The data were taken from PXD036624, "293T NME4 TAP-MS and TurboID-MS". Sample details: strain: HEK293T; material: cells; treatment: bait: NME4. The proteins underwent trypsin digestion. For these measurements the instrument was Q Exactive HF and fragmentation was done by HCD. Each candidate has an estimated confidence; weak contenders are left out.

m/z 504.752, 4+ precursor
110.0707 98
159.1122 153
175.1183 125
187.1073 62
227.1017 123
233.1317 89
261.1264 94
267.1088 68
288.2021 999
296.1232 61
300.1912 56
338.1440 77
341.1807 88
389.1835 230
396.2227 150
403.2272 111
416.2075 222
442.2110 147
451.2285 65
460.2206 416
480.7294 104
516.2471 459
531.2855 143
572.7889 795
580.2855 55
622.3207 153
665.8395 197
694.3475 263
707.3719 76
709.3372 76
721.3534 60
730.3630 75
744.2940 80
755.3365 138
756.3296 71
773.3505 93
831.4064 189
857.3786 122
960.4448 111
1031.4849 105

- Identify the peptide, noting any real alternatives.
  1. M[+15.9949]LQAPESVLAEHYQDLR - 99%

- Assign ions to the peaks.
  175.1183 y1 | 288.2021 y2 | 403.2272 y3 | 531.2855 y4 | 694.3475 y5 | 831.4064 y6 | 416.2075 y6++ | 960.4448 y7 | 480.7294 y7++ | 1031.4849 y8 | 516.2471 y8++ | 572.7889 y9++ | 622.3207 y10++ | 665.8395 y11++ | 730.3630 y12++ | 261.1264 b2 | 389.1835 b3 | 460.2206 b4 | 773.3505 b7 | 721.3534 y12-H2O++ | 396.2227 b4-CH4SO | 442.2110 b4-H2O | 755.3365 b7-H2O | 233.1317 a2 | 159.1122 internal SV-CO | 187.1073 internal SV | 227.1017 internal PE | 267.1088 internal EH | 300.1912 internal SVL | 338.1440 internal AEH | 451.2285 internal LAEH | 110.0707 imm H

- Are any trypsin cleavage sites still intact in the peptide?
  No.